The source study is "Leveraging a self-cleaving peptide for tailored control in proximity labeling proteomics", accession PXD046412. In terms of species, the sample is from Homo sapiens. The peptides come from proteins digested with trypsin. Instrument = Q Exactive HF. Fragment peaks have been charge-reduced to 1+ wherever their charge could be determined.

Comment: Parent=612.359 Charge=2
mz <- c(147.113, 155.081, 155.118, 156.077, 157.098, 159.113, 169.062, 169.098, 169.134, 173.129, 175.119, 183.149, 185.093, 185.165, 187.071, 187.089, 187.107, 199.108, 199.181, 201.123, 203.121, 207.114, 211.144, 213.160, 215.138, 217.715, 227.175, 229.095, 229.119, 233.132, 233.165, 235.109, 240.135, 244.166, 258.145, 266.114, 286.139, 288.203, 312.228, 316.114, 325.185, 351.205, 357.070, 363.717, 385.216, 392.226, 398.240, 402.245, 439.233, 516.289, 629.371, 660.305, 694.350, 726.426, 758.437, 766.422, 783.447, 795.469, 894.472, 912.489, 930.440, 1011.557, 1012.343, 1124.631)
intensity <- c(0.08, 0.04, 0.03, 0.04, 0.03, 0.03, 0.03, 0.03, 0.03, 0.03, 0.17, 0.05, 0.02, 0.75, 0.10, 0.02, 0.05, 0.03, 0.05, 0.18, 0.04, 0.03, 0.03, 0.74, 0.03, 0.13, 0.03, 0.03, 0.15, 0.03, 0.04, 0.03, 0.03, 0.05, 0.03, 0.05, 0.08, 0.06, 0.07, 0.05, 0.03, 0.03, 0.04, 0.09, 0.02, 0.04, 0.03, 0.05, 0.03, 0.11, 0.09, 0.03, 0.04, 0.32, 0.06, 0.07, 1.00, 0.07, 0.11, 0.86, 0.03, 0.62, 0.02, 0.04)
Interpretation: VLVEGPLNNLR, probability 99%
Mods: none
Explained intensity: 80%
Source protein: Regulator of nonsense transcripts 1 (UPF1, Q92900)
Location: 908-918
Precursor neutral mass: 1222.703 Da
Peak annotations:
y1: 175.119
y2: 288.203
y3: 402.245
y4: 516.289
y5: 629.371
y6: 726.426
y6++: 363.717
y7: 783.447
y7++: 392.226
y8: 912.489
y9: 1011.557
b2: 213.160
b3: 312.228
y3-NH3: 385.216
y7-NH3: 766.422
y8-H2O: 894.472
a2: 185.165
internal GP: 155.081
internal EG-H2O: 169.062
internal PL-CO: 183.149
internal EG: 187.071
internal VE-CO: 201.123
internal PL: 211.144
internal NN: 229.095
internal VE: 229.119
internal VEG: 286.139
internal PLN: 325.185
internal PLNN: 439.233